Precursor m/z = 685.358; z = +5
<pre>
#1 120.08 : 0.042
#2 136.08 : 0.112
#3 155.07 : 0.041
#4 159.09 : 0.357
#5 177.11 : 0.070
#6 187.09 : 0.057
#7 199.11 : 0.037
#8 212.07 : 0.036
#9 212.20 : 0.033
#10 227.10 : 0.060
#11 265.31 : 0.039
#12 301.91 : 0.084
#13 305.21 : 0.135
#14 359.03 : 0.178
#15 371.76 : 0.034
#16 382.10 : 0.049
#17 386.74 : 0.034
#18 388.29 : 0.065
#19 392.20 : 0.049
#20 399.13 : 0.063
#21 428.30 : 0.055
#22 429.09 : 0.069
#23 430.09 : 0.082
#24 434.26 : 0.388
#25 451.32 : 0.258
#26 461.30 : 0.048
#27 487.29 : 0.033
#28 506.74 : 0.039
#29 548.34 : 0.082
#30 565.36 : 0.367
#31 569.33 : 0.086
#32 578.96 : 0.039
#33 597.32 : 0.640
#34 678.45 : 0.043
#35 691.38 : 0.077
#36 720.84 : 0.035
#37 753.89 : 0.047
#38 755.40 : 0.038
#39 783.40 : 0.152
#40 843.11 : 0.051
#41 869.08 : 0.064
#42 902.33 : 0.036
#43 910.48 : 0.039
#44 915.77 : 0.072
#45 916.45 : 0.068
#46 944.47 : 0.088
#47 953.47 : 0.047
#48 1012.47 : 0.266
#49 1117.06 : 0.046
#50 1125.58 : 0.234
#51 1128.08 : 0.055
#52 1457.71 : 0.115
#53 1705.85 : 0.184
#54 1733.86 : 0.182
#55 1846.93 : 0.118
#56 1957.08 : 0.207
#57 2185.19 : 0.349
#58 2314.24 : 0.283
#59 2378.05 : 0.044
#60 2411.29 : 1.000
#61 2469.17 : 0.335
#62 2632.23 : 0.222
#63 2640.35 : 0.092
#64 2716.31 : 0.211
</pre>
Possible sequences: {"(tmtpro)-EYWNDPELDEGERFLRDYILNK(tmtpro)": 0.99}
PTMs: a TMTpro tag on the N-terminus and a TMTpro tag on K22; Molecular formula: C143[13C]14H234N34[15N]4O47; Monoisotopic mass: 3421.7440 Da; Bond coverage: 13 of 21; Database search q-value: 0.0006; Neutral mass: 3421.754 Da; Order not shown by the fragments: N4-D5, E10-D17
Matched peaks:
  120.08 Imm-F
  136.08 Imm-Y
  159.09 Imm-W
  199.11 PE-CO internal
  227.10 PE internal
  305.21 cleaved tag
  434.26 b1
  451.32 y1
  548.34 y2-NH3
  565.36 y2
  569.33 a2
  597.32 b2
  678.45 y3
  691.38 y14+++
  755.40 a3
  783.40 b3
  915.77 b19+++
  953.47 b20+++
  1012.47 b5
  1957.08 y13
  2185.19 y15
  2314.24 y16
  2411.29 y17
  2469.17 b17
  2632.23 b18
  2640.35 y19

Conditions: Conditions of this sample: organism: Homo sapiens; strain: H1299; material: cells. Digestion was done with trypsin. The spectra were recorded on Q Exactive HF-X.